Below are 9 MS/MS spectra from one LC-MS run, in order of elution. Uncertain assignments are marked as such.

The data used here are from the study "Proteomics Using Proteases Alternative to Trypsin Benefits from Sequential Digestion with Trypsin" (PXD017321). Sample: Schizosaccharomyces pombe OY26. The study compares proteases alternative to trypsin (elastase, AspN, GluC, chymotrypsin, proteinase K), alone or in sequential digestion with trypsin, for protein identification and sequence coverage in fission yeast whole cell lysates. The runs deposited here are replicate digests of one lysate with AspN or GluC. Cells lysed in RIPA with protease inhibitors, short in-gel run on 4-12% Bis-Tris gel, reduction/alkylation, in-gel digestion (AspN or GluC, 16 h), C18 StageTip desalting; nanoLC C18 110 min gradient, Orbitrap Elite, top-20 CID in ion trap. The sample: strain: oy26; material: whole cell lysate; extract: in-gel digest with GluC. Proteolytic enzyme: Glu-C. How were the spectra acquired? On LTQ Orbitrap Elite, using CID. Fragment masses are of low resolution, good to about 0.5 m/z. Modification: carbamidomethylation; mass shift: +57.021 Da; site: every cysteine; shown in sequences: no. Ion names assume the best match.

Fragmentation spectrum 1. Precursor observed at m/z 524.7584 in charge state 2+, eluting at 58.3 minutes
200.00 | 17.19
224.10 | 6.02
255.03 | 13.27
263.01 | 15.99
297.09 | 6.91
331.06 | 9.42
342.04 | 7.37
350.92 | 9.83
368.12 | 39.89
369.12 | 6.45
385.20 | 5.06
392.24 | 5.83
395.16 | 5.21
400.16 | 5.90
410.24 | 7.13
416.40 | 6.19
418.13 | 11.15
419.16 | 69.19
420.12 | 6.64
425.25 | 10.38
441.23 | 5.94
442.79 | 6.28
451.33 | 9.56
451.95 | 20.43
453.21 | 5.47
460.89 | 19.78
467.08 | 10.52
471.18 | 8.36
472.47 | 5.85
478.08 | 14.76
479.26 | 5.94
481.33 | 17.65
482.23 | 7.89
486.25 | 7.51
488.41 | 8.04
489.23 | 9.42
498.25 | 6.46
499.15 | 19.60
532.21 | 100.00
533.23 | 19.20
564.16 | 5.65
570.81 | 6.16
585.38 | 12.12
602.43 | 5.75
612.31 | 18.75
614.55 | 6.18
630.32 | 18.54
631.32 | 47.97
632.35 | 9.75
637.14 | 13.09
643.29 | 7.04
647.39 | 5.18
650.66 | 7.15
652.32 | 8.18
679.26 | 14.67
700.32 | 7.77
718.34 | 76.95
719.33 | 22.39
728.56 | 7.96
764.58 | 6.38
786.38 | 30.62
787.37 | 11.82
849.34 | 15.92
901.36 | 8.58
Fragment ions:
m/z 263.01: y2
m/z 419.16: y3
m/z 532.21: y4
m/z 631.32: y5
m/z 718.34: y6
m/z 849.34: y7
m/z 425.25: y7 2+
m/z 460.89: y8 2+
m/z 200.00: b3
m/z 331.06: b4
m/z 418.13: b5
m/z 630.32: b7
m/z 786.38: b8
m/z 901.36: b9
m/z 451.33: b9 2+
m/z 700.32: y6-H2O
m/z 400.16: b5-H2O
m/z 499.15: b6-H2O
m/z 612.31: b7-H2O
m/z 489.23: a6
m/z 420.12: y3 isotope
m/z 533.23: y4 isotope
m/z 632.35: y5 isotope
m/z 719.33: y6 isotope
m/z 787.37: b8 isotope
Peptide: GAAMSVIRDE 99%
Calculated monoisotopic mass: 1047.5019 Da; Share of listed intensity explained: 62%; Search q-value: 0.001; Residues the ladder does not order: G1-A2

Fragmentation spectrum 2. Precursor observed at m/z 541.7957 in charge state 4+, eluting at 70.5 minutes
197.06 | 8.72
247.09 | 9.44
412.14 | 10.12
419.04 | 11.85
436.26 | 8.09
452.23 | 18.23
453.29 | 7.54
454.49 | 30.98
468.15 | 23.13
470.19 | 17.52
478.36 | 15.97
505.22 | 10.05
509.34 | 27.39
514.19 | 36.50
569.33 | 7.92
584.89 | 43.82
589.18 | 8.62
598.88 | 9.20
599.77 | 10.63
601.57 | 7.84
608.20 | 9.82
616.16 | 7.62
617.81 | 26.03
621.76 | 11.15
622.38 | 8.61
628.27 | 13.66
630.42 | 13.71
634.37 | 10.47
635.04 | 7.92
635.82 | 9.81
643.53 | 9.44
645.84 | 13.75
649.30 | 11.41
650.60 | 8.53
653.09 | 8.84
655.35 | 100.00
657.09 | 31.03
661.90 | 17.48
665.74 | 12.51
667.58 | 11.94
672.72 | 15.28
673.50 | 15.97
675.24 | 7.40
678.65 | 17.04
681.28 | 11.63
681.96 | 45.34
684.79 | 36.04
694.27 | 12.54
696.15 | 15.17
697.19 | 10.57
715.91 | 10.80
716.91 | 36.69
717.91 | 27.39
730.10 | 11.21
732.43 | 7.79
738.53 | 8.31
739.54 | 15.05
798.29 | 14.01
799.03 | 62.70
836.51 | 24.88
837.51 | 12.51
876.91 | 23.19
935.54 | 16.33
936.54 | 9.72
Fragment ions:
m/z 436.26: y4
m/z 653.09: y12 2+
m/z 681.28: y13 2+
m/z 716.91: y14 2+
m/z 798.29: y15 2+
m/z 584.89: y17 3+
m/z 657.09: y19 3+
m/z 197.06: b2
m/z 470.19: b5
m/z 569.33: b6
m/z 732.43: b7
m/z 598.88: b13 2+
m/z 452.23: b5-H2O
m/z 453.29: b5-H2O isotope
Peptide: (+26.02)-LGSEGVYAGAHAGKYIKAAKF 70%

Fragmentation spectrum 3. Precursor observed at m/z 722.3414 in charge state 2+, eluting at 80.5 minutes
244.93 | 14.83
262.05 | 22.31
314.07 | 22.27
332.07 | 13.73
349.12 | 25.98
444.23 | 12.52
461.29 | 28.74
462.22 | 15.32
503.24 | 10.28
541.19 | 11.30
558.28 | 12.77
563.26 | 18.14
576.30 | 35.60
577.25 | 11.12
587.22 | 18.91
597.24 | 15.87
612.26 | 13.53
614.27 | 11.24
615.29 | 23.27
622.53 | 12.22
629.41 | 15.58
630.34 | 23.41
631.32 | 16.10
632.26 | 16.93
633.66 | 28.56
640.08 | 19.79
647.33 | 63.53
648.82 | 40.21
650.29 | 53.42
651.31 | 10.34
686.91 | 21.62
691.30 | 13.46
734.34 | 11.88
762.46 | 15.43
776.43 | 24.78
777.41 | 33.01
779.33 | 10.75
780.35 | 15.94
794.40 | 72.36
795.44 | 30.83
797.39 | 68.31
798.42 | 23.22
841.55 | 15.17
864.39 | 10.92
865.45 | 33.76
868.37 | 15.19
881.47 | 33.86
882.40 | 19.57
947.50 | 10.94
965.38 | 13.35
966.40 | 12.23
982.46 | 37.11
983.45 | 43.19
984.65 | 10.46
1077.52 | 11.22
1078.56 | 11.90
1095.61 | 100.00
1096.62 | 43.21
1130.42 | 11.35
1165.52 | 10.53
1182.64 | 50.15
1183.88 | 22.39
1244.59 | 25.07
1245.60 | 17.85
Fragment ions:
m/z 262.05: y2
m/z 349.12: y3
m/z 462.22: y4
m/z 563.26: y5
m/z 650.29: y6
m/z 797.39: y7
m/z 868.37: y8
m/z 983.45: y9
m/z 1130.42: y10
m/z 1244.59: y11
m/z 686.91: y12 2+
m/z 314.07: b3
m/z 461.29: b4
m/z 576.30: b5
m/z 647.33: b6
m/z 794.40: b7
m/z 881.47: b8
m/z 982.46: b9
m/z 1095.61: b10
m/z 1182.64: b11
m/z 648.82: b12 2+
m/z 779.33: y7-H2O
m/z 780.35: y7-NH3
m/z 558.28: b5-H2O
m/z 629.41: b6-H2O
m/z 630.34: b6-NH3
m/z 776.43: b7-H2O
m/z 777.41: b7-NH3
m/z 864.39: b8-NH3
m/z 1077.52: b10-H2O
m/z 1078.56: b10-NH3
m/z 1165.52: b11-NH3
m/z 444.23: b4-NH3 or y4-H2O
m/z 965.38: b9-NH3 or y9-H2O
m/z 577.25: b5 isotope
m/z 651.31: y6 isotope
m/z 795.44: b7 isotope
m/z 798.42: y7 isotope
m/z 882.40: b8 isotope
m/z 984.65: y9 isotope
m/z 1096.62: b10 isotope
m/z 1245.60: y11 isotope
Peptide: AKNFN(+0.98)AFSTLSNE 99%
Calculated monoisotopic mass: 1442.6678 Da; Share of listed intensity explained: 76%; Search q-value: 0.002; Residues the ladder does not order: none

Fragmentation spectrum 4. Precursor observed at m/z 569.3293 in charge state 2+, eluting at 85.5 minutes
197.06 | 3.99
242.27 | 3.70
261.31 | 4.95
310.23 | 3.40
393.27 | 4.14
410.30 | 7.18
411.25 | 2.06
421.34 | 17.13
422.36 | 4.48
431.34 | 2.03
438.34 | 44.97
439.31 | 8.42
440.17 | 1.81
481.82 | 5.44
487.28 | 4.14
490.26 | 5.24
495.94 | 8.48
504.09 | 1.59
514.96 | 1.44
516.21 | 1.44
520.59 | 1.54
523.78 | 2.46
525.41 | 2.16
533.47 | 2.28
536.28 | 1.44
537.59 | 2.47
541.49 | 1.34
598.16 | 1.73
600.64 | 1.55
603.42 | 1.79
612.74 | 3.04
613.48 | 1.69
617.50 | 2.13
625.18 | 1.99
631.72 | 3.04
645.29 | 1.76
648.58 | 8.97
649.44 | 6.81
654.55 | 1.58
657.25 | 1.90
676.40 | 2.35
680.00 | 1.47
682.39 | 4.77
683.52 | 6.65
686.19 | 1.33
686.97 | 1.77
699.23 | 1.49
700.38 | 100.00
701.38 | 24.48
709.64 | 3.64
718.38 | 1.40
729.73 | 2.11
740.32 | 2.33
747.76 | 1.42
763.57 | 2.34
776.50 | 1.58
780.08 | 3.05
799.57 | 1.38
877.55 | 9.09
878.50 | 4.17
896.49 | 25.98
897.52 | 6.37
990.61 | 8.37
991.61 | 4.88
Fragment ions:
m/z 261.31: y2
m/z 490.26: y4
m/z 700.38: y6
m/z 896.49: y8
m/z 242.27: b2
m/z 438.34: b4
m/z 648.58: b6
m/z 763.57: b7
m/z 877.55: b8
m/z 990.61: b9
m/z 495.94: b9 2+
m/z 682.39: y6-H2O
m/z 421.34: b4-NH3
m/z 410.30: a4
m/z 422.36: b4-NH3 isotope
m/z 439.31: b4 isotope
m/z 701.38: y6 isotope
m/z 897.52: y8 isotope
Peptide: KIPVPLN(+0.98)NLE 85% or KIPVPLNN(+0.98)LE 15%
Calculated monoisotopic mass: 1136.6441 Da; Share of listed intensity explained: 72%; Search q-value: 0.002; Residues the ladder does not order: K1-I2, P3-V4, P5-L6

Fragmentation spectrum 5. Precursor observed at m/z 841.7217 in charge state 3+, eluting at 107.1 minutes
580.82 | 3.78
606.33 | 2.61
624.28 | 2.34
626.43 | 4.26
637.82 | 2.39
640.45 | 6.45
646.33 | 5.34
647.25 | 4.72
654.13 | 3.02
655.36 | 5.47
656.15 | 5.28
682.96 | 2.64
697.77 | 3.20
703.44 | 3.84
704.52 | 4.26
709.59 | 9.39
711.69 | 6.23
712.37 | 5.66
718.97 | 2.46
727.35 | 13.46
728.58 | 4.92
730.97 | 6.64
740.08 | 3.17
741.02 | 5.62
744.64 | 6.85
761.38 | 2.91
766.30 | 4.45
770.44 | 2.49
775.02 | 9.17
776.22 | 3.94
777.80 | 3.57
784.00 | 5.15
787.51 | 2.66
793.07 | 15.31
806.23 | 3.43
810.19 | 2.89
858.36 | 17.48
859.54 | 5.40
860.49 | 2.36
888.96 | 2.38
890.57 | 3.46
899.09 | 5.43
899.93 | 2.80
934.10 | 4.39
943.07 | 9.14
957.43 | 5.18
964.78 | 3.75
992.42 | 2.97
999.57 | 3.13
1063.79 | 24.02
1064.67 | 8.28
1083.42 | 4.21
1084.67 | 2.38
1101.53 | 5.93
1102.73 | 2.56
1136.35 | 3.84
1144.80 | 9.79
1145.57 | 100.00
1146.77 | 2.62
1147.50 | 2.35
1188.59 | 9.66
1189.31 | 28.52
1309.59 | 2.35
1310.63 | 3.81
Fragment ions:
m/z 727.35: y6
m/z 858.36: y7
m/z 957.43: y8
m/z 1101.53: y10
m/z 992.42: b9
m/z 1309.59: b12
m/z 655.36: b12 2+
m/z 999.57: b19 2+
m/z 1063.79: b20 2+
m/z 709.59: b20 3+
m/z 1188.59: b22 2+
m/z 793.07: b22 3+
m/z 775.02: b15-H2O 2+
m/z 859.54: y7 isotope
m/z 1102.73: y10 isotope
Peptide: SENFTSRAVMDALGSVMSNKYSE 99%
Calculated monoisotopic mass: 2522.1417 Da; Share of listed intensity explained: 29%; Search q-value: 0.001; Residues the ladder does not order: S1-V9, M10-A12, G14-S15, S18-N19, Y21-S22

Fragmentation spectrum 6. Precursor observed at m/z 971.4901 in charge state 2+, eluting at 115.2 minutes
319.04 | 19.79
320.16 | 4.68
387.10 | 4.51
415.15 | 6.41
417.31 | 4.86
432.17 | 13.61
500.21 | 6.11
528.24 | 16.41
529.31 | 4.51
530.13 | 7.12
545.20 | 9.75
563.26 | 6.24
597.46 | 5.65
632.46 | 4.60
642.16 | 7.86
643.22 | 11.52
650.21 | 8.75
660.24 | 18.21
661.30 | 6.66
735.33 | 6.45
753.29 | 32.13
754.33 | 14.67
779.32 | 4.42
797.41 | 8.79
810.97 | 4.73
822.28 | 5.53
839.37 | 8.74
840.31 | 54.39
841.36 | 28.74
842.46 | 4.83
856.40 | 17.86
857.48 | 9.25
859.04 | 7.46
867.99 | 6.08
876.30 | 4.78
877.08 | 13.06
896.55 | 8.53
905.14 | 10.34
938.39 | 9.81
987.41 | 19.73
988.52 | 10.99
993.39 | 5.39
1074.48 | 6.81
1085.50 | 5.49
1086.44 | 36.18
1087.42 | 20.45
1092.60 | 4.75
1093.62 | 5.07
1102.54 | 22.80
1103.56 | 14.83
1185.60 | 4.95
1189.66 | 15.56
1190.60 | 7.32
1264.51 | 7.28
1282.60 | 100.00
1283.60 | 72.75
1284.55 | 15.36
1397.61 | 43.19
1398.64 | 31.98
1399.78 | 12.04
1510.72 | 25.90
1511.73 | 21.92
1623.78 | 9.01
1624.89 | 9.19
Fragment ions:
m/z 753.29: y7
m/z 840.31: y8
m/z 987.41: y9
m/z 1086.44: y10
m/z 1185.60: y11
m/z 1282.60: y12
m/z 1397.61: y13
m/z 1510.72: y14
m/z 1623.78: y15
m/z 319.04: b3
m/z 432.17: b4
m/z 545.20: b5
m/z 660.24: b6
m/z 856.40: b8
m/z 1102.54: b10
m/z 1189.66: b11
m/z 905.14: b17 2+
m/z 735.33: y7-H2O
m/z 822.28: y8-H2O
m/z 1264.51: y12-H2O
m/z 415.15: b4-NH3
m/z 643.22: b6-NH3
m/z 839.37: b8-NH3
m/z 938.39: b9-NH3
m/z 1085.50: b10-NH3
m/z 1074.48: a10
m/z 528.24: b5-NH3 or y5
m/z 661.30: b6 isotope
m/z 754.33: y7 isotope
m/z 841.36: y8 isotope
m/z 857.48: b8 isotope
m/z 988.52: y9 isotope
m/z 1087.42: y10 isotope
m/z 1103.56: b10 isotope
m/z 1190.60: b11 isotope
m/z 1283.60: y12 isotope
m/z 1398.64: y13 isotope
m/z 1511.73: y14 isotope
m/z 1624.89: y15 isotope
Peptide: NGFILDPVVFSPQHTVGD 99%
Calculated monoisotopic mass: 1940.9632 Da; Share of listed intensity explained: 82%; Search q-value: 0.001; Residues the ladder does not order: N1-F3, P12-G17

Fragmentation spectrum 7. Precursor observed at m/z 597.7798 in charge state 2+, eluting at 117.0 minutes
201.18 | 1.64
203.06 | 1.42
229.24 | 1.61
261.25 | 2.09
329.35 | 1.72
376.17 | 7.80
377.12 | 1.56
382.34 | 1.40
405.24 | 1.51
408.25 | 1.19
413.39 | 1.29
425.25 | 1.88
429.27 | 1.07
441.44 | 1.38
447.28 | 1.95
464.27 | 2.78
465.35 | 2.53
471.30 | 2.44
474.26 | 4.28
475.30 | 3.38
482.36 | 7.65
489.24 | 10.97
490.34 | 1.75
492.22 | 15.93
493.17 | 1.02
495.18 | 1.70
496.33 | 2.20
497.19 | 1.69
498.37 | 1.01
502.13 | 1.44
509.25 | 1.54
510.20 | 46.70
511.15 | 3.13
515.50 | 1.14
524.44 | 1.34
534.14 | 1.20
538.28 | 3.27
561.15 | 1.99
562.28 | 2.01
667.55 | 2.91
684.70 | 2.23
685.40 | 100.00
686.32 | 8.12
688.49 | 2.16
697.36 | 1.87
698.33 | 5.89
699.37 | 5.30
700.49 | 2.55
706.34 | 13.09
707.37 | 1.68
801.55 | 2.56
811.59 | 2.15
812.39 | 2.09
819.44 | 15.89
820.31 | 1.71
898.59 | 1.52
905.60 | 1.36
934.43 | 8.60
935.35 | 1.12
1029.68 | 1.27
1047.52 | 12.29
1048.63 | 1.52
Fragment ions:
m/z 261.25: y2
m/z 376.17: y3
m/z 489.24: y4
m/z 685.40: y6
m/z 510.20: b5
m/z 706.34: b7
m/z 819.44: b8
m/z 934.43: b9
m/z 1047.52: b10
m/z 471.30: y4-H2O
m/z 492.22: b5-H2O
m/z 377.12: y3 isotope
m/z 490.34: y4 isotope
m/z 493.17: b5-H2O isotope
m/z 511.15: b5 isotope
m/z 686.32: y6 isotope
m/z 707.37: b7 isotope
m/z 820.31: b8 isotope
m/z 935.35: b9 isotope
m/z 1048.63: b10 isotope
Peptide: DSSGYPVLDLE 99%
Calculated monoisotopic mass: 1193.5452 Da; Share of listed intensity explained: 73%; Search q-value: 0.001; Residues the ladder does not order: D1-Y5, P6-V7

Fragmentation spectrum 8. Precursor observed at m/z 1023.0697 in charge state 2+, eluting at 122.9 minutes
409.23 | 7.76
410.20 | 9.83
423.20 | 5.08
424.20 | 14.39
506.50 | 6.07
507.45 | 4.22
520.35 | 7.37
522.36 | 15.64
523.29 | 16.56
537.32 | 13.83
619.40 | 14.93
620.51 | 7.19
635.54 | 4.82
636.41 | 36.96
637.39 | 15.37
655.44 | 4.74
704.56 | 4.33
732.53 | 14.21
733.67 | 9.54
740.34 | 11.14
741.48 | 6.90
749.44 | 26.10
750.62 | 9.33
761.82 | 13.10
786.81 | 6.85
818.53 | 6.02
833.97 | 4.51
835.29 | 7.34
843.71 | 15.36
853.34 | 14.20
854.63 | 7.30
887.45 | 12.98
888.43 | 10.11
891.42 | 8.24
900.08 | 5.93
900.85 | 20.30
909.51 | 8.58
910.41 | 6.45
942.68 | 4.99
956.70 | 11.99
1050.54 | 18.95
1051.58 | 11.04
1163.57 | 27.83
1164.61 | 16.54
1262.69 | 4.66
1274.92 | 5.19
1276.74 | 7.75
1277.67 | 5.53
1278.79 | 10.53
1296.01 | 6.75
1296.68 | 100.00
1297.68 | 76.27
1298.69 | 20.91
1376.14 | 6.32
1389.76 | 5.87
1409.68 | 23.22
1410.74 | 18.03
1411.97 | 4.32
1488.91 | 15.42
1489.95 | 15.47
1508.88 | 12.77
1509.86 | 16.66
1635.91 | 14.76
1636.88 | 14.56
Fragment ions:
m/z 410.20: y3
m/z 1296.68: y12
m/z 1409.68: y13
m/z 1508.88: y14
m/z 909.51: y17 2+
m/z 537.32: b5
m/z 636.41: b6
m/z 749.44: b7
m/z 1274.92: b13
m/z 1389.76: b14
m/z 1488.91: b15
m/z 1635.91: b16
m/z 900.08: b17 2+
m/z 956.70: b18 2+
m/z 520.35: b5-NH3
m/z 619.40: b6-NH3
m/z 732.53: b7-NH3
m/z 818.53: a8
m/z 620.51: b6-NH3 isotope
m/z 637.39: b6 isotope
m/z 750.62: b7 isotope
m/z 1297.68: y12 isotope
m/z 1410.74: y13 isotope
m/z 1489.95: b15 isotope
m/z 1636.88: b16 isotope
Peptide: INPLVVIPTAKGADVFYLD 99%
Calculated monoisotopic mass: 2044.1245 Da; Share of listed intensity explained: 55%; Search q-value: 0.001; Residues the ladder does not order: I1-N2, P3-V5, P8-A13

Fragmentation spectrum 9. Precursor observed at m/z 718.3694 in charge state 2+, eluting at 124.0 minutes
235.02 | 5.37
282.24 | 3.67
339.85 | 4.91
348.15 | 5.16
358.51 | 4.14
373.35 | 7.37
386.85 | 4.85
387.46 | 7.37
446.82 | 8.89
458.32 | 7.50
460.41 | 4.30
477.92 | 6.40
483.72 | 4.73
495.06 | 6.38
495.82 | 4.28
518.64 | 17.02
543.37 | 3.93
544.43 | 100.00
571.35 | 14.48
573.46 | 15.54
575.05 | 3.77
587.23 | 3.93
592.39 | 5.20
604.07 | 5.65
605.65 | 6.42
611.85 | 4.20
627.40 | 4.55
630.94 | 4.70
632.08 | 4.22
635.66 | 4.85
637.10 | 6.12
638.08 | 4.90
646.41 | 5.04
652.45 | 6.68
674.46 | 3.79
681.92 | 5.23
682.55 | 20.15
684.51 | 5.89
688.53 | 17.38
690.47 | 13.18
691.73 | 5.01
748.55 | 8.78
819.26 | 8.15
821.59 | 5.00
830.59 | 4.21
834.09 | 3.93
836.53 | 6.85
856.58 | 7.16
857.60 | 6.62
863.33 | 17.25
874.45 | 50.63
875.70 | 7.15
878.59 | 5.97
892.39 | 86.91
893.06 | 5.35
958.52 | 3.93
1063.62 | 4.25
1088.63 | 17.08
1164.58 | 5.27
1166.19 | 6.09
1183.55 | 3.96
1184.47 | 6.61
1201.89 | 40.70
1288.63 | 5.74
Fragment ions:
m/z 235.02: y2
m/z 348.15: y3
m/z 544.43: y5
m/z 748.55: y7
m/z 863.33: y8
m/z 1063.62: y10
m/z 1164.58: y11
m/z 373.35: b4
m/z 460.41: b5
m/z 573.46: b6
m/z 688.53: b7
m/z 892.39: b9
m/z 1088.63: b11
m/z 1201.89: b12
m/z 958.52: y9-H2O
m/z 874.45: b9-H2O
Peptide: TGLTSIDGFPVISE 99%
Calculated monoisotopic mass: 1434.7242 Da; Share of listed intensity explained: 56%; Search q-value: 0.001; Residues the ladder does not order: T1-L3, G8-F9, P10-V11, S13-E14